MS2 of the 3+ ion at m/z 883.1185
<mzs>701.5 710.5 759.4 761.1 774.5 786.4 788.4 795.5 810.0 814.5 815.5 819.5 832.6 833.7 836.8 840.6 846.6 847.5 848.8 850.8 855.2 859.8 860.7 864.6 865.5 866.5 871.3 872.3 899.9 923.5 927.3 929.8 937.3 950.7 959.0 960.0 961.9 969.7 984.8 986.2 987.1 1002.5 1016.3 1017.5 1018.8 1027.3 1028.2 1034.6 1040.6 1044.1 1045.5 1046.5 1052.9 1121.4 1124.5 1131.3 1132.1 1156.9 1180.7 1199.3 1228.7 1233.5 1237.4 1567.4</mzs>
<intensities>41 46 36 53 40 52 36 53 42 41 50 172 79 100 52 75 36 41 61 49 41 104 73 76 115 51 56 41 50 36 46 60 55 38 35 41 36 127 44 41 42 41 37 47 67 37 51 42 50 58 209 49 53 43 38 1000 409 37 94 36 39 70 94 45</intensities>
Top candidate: TSLEIDSDTGTISVTSAEDPLQVLR
ID confidence: 90%
Also possible: none
PTMs: none
Theoretical neutral mass: 2646.3236 Da
Precursor error: +3.8 ppm
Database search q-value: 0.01
Residues whose order the peaks leave open: T1-V14, T15-S16, D19-Q22
Annotated peaks: {"1131.3": "b22++", "969.7": "y8", "1237.4": "b24++", "1180.7": "b23++", "840.6": "y7", "1040.6": "y9", "1228.7": "y11"}

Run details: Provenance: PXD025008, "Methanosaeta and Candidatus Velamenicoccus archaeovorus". Sample conditions: run type: fraction series; organism: Methanosaeta and Candidatus Velamenicoccus archaeovorus (enrichment culture); material: cells; medium: methanogenic medium with limonene as carbon source; fraction: gel slice 10. The digestion used trypsin. The measurements used LTQ Orbitrap Velos as the mass spectrometer and CID for fragmentation. Fragment tolerance: 0.5 m/z.